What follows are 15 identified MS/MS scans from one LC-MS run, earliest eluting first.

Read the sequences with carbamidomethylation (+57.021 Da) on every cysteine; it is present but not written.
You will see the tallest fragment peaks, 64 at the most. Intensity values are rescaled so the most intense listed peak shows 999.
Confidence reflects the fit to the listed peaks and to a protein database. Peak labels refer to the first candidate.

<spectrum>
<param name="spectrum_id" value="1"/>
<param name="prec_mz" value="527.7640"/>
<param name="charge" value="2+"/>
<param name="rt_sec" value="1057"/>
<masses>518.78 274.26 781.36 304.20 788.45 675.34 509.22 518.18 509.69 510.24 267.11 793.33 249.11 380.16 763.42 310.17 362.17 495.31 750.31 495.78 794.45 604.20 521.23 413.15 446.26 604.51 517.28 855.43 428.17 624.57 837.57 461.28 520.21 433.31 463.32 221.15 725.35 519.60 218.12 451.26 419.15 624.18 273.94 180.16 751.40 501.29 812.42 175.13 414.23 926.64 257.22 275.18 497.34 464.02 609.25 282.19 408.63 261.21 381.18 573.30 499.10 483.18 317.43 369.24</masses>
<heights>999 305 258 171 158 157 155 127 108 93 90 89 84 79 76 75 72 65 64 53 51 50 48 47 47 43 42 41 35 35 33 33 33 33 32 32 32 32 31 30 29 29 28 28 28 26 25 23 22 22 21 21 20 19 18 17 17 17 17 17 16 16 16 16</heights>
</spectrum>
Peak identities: 175.13 is y1, 249.11 is b2-H2O, 257.22 is y2-NH3, 267.11 is b2, 274.26 is y2, 362.17 is b3-H2O, 380.16 is b3, 381.18 is b3 13C, 428.17 is y4-H2O, 433.31 is b4-H2O, 446.26 is y4, 451.26 is b4, 463.32 is y9 2+, 517.28 is y5, 518.78 is precursor-H2O 2+, 520.21 is b5-H2O, 675.34 is y7, 763.42 is b8-H2O, 781.36 is b8, 788.45 is y8
Best candidate: EHLASAGDVR
Confidence: firm
Bond coverage: 8 of 9
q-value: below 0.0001
Organism: Prymnesium parvum

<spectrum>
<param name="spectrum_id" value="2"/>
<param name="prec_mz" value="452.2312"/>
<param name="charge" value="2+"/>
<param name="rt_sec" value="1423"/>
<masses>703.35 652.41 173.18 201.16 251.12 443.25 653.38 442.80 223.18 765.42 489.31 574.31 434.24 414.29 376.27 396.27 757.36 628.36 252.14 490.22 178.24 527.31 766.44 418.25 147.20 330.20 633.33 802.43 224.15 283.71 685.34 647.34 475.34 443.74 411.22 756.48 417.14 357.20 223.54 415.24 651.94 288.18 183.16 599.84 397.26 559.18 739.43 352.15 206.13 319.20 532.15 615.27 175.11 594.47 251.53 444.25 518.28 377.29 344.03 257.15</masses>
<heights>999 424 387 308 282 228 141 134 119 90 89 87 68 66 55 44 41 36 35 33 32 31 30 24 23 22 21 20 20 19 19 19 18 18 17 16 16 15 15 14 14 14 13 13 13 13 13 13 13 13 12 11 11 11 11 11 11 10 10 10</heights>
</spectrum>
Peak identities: 147.20 is y1, 173.18 is a2, 201.16 is b2, 330.20 is b3, 396.27 is y4-H2O, 414.29 is y4, 415.24 is y4 13C, 443.25 is precursor-H2O 2+, 490.22 is b4, 574.31 is y5, 703.35 is y6, 757.36 is b7, 802.43 is y7
Best candidate: TVECGPIK
Confidence: firm
Bond coverage: 5 of 7
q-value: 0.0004
Organism: Prymnesium parvum

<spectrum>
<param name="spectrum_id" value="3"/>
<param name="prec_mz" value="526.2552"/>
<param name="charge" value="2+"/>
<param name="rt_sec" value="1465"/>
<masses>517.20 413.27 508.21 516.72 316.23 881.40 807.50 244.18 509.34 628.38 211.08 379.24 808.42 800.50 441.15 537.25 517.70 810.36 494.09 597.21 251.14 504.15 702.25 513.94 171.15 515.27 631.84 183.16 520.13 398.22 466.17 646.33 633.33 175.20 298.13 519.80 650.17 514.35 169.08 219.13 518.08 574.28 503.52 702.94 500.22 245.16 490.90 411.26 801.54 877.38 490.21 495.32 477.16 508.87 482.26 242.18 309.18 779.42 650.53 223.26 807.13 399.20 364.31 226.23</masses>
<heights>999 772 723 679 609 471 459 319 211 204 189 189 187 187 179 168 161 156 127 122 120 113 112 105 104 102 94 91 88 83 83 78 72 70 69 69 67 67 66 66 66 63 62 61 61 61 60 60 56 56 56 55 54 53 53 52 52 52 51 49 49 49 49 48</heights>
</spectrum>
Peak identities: 171.15 is b2, 242.18 is b3, 441.15 is y8 2+, 490.90 is y9 2+, 515.27 is b5, 517.20 is precursor-H2O 2+, 520.13 is y5-NH3, 537.25 is y5, 574.28 is a6, 633.33 is y6-NH3, 810.36 is y7, 877.38 is a9, 881.40 is y8
Best candidate: AVACISDSTK
Confidence: firm
Bond coverage: 4 of 9
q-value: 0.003
Organism: Prymnesium parvum

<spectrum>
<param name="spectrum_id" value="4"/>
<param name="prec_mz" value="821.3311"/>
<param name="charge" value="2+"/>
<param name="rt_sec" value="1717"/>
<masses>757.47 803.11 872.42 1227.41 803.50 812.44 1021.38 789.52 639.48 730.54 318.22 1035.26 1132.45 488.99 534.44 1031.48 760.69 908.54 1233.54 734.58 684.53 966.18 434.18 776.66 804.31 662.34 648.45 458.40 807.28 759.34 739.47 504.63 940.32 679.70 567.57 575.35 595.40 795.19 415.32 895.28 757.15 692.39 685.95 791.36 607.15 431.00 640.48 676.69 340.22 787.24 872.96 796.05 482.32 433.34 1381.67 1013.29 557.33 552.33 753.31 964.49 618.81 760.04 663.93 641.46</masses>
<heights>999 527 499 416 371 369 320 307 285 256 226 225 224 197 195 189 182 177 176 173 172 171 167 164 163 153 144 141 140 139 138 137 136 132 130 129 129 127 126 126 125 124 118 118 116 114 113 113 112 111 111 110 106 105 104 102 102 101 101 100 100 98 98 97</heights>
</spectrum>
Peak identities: 318.22 is y3, 415.32 is y4, 458.40 is b5, 575.35 is y5, 685.95 is y13 2+, 812.44 is precursor-H2O 2+, 964.49 is y9, 966.18 is b10, 1021.38 is y10, 1227.41 is b12
Best candidate: AEAGEYGGACTCPNGK
Confidence: firm
Bond coverage: 8 of 15
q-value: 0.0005
Organism: Prymnesium parvum

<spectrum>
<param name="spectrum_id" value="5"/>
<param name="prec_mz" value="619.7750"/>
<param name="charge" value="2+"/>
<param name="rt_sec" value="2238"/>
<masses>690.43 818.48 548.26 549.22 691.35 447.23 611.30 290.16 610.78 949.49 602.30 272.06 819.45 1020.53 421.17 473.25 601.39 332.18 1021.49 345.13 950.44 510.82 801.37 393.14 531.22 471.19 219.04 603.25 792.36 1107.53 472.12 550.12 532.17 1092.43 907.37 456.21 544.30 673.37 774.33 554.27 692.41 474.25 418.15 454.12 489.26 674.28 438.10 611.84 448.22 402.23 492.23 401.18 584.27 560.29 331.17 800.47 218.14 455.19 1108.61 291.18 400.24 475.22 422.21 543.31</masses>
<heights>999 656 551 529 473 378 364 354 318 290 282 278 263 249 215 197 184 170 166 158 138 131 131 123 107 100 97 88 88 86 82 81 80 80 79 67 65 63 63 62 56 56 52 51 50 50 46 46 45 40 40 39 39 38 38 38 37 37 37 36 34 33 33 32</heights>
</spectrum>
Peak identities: 218.14 is y2, 219.04 is b2, 272.06 is b3-H2O, 290.16 is b3, 332.18 is y3, 393.14 is a4, 421.17 is b4, 422.21 is b4 13C, 447.23 is y4, 448.22 is y4 13C, 510.82 is y10 2+, 531.22 is b5-H2O, 548.26 is y5, 554.27 is y11 2+, 601.39 is y6-H2O, 602.30 is b6-H2O or y6-NH3, 610.78 is precursor-H2O 2+, 690.43 is y7, 774.33 is b8-H2O, 792.36 is b8, 800.47 is y8-H2O, 801.37 is y8-NH3, 818.48 is y8, 819.45 is y8 13C, 907.37 is b9, 949.49 is y9, 950.44 is y9 13C, 1020.53 is y10, 1021.49 is b10, 1092.43 is b11, 1107.53 is y11, 1108.61 is y11 13C
Best candidate: MSAMQAATDNAK
Confidence: firm
Bond coverage: 10 of 11
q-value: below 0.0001
Organism: Prymnesium parvum

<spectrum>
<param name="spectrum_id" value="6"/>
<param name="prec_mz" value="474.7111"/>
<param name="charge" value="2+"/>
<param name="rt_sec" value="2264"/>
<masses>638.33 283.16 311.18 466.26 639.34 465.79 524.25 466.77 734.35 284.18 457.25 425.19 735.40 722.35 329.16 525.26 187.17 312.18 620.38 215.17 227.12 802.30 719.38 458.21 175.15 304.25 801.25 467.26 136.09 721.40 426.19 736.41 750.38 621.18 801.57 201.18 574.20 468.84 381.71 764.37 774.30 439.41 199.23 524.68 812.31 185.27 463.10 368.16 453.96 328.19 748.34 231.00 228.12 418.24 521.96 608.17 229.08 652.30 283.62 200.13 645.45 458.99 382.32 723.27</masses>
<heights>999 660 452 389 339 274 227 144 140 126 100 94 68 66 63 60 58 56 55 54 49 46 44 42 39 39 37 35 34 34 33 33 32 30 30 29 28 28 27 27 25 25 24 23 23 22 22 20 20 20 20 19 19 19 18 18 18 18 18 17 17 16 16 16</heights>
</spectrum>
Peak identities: 136.09 is Y immonium, 175.15 is y1, 283.16 is a2, 304.25 is y2, 311.18 is b2, 425.19 is b3, 426.19 is b3 13C, 465.79 is precursor-H2O 2+, 467.26 is y3, 524.25 is y4, 620.38 is y5-H2O, 638.33 is y5, 639.34 is y5 13C, 774.30 is b6
Best candidate: FYNGYER
Confidence: firm
Bond coverage: 5 of 6
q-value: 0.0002
Organism: Prymnesium parvum

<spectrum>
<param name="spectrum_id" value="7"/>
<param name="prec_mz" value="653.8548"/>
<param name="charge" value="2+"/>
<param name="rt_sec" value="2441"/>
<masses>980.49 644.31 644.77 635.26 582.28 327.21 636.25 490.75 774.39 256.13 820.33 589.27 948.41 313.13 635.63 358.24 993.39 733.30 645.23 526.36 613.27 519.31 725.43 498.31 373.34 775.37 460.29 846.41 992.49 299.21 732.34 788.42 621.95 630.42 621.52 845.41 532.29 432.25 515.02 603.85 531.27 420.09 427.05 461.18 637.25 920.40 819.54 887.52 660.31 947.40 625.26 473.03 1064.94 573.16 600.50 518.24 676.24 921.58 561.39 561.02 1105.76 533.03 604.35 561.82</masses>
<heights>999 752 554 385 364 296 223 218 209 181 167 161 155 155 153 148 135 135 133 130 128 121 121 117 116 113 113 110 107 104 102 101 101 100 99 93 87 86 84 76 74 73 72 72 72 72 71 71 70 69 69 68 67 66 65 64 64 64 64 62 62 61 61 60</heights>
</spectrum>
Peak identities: 256.13 is b3, 299.21 is a4, 327.21 is b4, 373.34 is y3, 460.29 is y4, 490.75 is y10 2+, 526.36 is y11 2+, 582.28 is b7, 625.26 is a8, 635.26 is b8-H2O, 644.77 is precursor-H2O 2+, 725.43 is y7, 732.34 is b9-H2O, 819.54 is a10, 980.49 is y10
Best candidate: LAAAPSAAPPSPTR
Confidence: good
Bond coverage: 5 of 13
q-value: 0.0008
Organism: Prymnesium parvum

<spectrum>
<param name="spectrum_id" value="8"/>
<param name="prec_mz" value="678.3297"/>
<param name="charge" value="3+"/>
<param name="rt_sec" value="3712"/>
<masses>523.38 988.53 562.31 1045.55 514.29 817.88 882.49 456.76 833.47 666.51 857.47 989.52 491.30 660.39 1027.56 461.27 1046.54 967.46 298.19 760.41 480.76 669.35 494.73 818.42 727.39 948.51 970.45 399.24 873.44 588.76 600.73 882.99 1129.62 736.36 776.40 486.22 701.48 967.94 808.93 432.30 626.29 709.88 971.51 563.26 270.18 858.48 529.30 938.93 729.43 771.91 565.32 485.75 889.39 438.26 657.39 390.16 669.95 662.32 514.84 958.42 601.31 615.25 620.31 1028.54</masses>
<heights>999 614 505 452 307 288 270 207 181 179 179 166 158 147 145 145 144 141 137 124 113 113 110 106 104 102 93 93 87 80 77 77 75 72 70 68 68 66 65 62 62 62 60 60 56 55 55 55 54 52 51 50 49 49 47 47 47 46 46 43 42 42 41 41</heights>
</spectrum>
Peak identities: 270.18 is b3, 390.16 is y3, 399.24 is b4, 491.30 is y4, 494.73 is b9 2+, 514.29 is b5, 523.38 is y10 2+, 562.31 is y5, 563.26 is y5 13C, 588.76 is y11 2+ or y16 3+, 600.73 is b11 2+, 615.25 is b6, 657.39 is y6-H2O, 709.88 is y13 2+, 727.39 is b14-H2O 2+, 729.43 is b7, 736.36 is b14 2+, 760.41 is y14 2+, 771.91 is b15 2+, 776.40 is y7, 808.93 is y15-H2O 2+, 817.88 is y15 2+, 833.47 is y8, 857.47 is b8, 858.48 is b8 13C, 873.44 is y16-H2O 2+, 882.49 is y16 2+, 938.93 is y17 2+, 948.51 is y9, 967.46 is y18 2+, 970.45 is b9-H2O, 988.53 is b9, 989.52 is b9 13C, 1027.56 is y10-H2O, 1045.55 is y10, 1046.54 is y10 13C
Best candidate: VGLEDTNKMPDGTLATNEK
Confidence: firm
Bond coverage: 15 of 18
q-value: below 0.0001
Organism: Prymnesium parvum

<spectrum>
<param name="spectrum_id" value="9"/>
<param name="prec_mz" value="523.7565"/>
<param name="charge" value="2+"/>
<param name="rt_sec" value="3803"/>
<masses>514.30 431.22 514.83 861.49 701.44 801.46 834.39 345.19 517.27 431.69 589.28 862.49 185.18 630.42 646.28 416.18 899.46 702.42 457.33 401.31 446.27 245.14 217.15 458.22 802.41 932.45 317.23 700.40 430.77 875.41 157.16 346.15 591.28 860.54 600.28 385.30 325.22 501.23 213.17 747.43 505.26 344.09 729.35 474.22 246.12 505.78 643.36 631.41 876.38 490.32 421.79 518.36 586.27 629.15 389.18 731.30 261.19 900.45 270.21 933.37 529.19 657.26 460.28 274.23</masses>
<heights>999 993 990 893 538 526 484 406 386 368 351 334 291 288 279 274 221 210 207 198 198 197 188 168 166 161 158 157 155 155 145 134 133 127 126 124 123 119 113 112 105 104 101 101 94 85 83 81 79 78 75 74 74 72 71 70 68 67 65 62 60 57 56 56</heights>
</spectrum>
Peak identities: 157.16 is y1-H2O, 185.18 is a2, 213.17 is b2, 246.12 is y2, 270.21 is b3, 389.18 is y7 2+, 401.31 is b4, 474.22 is y4-H2O or y9 2+, 514.30 is precursor-H2O 2+, 589.28 is y5, 646.28 is y6, 801.46 is b8, 802.41 is b8 13C, 834.39 is y8
Best candidate: VLGMGPMDAR
Confidence: firm
Bond coverage: 5 of 9
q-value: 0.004
Organism: Prymnesium parvum

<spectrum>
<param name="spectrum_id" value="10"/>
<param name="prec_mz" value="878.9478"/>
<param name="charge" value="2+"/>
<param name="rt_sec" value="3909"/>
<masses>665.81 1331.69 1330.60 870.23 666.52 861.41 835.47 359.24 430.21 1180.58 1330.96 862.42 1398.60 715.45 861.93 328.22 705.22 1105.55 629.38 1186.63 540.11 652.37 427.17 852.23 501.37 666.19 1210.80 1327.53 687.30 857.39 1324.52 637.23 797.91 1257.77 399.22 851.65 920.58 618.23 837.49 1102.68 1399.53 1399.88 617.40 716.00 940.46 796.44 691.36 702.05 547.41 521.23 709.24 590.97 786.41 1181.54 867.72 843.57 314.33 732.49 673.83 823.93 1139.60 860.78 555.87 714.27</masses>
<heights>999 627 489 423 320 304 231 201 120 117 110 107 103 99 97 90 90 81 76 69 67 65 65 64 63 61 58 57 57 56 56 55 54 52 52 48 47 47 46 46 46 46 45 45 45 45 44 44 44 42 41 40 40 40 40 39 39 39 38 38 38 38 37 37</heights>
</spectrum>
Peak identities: 328.22 is b3, 359.24 is y3, 399.22 is a4, 427.17 is b4, 430.21 is y4, 501.37 is y5, 617.40 is y12 2+, 652.37 is b7, 665.81 is y13 2+, 691.36 is b8-H2O, 715.45 is y14 2+, 837.49 is b9, 870.23 is precursor-H2O 2+, 920.58 is y8, 1105.55 is y10, 1327.53 is b13, 1330.60 is y13, 1398.60 is b14, 1399.53 is b14 13C
Best candidate: LDVVPGAGQQQYAAPSR
Confidence: firm
Bond coverage: 8 of 16
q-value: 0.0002
Organism: Prymnesium parvum

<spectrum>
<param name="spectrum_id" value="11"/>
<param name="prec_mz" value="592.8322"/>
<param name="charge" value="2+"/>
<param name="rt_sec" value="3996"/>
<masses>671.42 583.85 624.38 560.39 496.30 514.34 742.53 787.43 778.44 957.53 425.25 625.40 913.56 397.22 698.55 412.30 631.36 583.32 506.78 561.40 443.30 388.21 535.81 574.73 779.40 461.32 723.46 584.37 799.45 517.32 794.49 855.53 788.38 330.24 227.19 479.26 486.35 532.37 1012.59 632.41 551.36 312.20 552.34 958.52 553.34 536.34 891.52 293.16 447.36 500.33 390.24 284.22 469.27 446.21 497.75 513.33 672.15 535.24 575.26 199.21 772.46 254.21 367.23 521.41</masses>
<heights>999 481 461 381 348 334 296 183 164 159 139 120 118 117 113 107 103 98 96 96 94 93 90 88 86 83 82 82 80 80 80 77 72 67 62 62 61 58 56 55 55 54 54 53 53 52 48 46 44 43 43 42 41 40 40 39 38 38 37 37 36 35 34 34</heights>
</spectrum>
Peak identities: 199.21 is b2-H2O, 312.20 is b3-H2O, 330.24 is b3, 425.25 is b4-H2O, 443.30 is b4, 486.35 is a5, 496.30 is b5-H2O, 500.33 is y4-NH3, 514.34 is b5, 517.32 is y4, 583.85 is precursor-H2O 2+, 671.42 is y6, 742.53 is y7, 855.53 is y8
Best candidate: ESLLAPGTQLR
Confidence: firm
Bond coverage: 4 of 10
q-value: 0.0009
Organism: Prymnesium parvum

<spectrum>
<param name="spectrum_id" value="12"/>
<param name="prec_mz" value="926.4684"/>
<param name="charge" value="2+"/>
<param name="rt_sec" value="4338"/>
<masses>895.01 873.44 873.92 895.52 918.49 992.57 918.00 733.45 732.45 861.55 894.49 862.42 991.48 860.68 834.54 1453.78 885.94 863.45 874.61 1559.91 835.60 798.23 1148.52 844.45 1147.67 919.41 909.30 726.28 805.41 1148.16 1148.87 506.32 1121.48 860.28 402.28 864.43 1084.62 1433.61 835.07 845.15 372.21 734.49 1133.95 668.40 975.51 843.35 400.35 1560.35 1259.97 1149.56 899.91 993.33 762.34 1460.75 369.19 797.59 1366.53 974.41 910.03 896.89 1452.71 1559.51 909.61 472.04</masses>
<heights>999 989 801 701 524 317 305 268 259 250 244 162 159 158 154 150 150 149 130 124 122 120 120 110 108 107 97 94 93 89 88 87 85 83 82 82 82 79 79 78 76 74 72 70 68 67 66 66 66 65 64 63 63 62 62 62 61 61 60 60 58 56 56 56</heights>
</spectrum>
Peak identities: 372.21 is a5, 400.35 is b5, 506.32 is y4, 732.45 is y6, 762.34 is b9, 860.68 is y7, 861.55 is b10, 862.42 is b10 13C, 873.92 is y17-H2O 2+, 975.51 is b11-NH3, 991.48 is y8, 992.57 is b11, 1147.67 is y10, 1452.71 is y13
Best candidate: SGVGVSSMGVMKPELVM[+15.9949]K
Confidence: good
Bond coverage: 7 of 17
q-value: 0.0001
Organism: Prymnesium parvum

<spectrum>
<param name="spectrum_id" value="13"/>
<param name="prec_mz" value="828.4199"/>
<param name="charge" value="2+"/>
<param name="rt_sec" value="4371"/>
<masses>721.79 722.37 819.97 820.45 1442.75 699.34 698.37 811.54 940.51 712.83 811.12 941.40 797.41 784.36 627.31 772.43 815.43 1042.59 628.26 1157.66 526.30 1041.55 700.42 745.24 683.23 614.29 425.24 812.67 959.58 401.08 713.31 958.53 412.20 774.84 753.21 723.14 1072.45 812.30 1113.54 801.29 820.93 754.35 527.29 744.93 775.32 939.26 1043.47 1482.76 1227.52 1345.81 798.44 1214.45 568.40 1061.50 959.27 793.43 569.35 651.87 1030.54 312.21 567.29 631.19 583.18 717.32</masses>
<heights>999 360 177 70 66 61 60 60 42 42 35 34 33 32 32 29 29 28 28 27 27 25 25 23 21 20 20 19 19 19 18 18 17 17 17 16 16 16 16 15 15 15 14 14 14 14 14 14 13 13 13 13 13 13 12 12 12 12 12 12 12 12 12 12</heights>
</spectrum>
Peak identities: 425.24 is y3, 526.30 is y4, 627.31 is y5, 721.79 is y13 2+, 811.54 is y7, 1041.55 is y9
Best candidate: ITPGMDTEIATTLHR
Confidence: firm
Bond coverage: 6 of 14
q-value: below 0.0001
Organism: Prymnesium parvum

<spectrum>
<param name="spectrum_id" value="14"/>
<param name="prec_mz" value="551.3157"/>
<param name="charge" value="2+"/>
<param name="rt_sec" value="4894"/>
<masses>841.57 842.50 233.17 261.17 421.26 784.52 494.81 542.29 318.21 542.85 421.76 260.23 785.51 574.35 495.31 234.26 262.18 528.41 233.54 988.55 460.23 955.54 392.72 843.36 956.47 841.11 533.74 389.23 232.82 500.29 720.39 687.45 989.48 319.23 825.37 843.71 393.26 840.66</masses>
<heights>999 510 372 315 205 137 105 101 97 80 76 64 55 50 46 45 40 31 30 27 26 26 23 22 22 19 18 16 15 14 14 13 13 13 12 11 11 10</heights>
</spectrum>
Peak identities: 233.17 is a2, 260.23 is y2, 261.17 is b2, 318.21 is b3, 389.23 is y3, 392.72 is y7 2+, 421.26 is y8 2+, 460.23 is y4, 494.81 is y9 2+, 528.41 is b5, 542.29 is precursor-H2O 2+, 574.35 is y5, 784.52 is y7, 785.51 is y7 13C, 841.57 is y8, 955.54 is b9, 988.55 is y9, 989.48 is y9 13C
Best candidate: LFGPINAEIK
Confidence: firm
Bond coverage: 8 of 9
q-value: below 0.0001
Organism: Prymnesium parvum

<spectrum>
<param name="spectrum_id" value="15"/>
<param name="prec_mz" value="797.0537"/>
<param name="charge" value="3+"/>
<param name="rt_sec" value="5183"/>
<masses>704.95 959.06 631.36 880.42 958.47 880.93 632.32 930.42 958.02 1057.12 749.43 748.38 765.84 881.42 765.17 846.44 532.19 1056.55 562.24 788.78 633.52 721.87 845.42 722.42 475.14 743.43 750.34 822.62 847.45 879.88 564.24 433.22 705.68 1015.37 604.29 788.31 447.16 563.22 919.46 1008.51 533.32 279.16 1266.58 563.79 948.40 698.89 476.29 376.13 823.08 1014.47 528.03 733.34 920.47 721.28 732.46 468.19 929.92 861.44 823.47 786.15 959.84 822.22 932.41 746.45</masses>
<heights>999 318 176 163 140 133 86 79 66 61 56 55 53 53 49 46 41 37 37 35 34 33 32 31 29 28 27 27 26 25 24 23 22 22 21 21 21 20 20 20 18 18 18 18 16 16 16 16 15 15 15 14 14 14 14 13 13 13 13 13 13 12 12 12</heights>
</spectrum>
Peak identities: 447.16 is a4, 475.14 is b4, 532.19 is b5, 533.32 is b5 13C, 631.36 is b6, 765.17 is y14 2+, 880.42 is y16 2+, 930.42 is b9-H2O, 958.47 is y18 2+
Best candidate: YDPVGVDDSPAFRPQAAPMSLR
Confidence: good
Bond coverage: 4 of 21
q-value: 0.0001
Organism: Prymnesium parvum

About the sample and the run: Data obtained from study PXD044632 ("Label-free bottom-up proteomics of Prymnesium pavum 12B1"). Sample from Prymnesium parvum. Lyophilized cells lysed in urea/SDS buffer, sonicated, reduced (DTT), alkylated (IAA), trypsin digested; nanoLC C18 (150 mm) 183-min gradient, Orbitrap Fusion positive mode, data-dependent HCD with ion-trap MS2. Conditions of this sample: strain: 12B1; material: lyophilized cell pellet; extract: tryptic peptides (urea/SDS lysate). Proteolysis was carried out with trypsin. Precursors were fragmented using CID; instrument: Orbitrap Fusion. The fragment scans are low resolution (about ±0.5 m/z).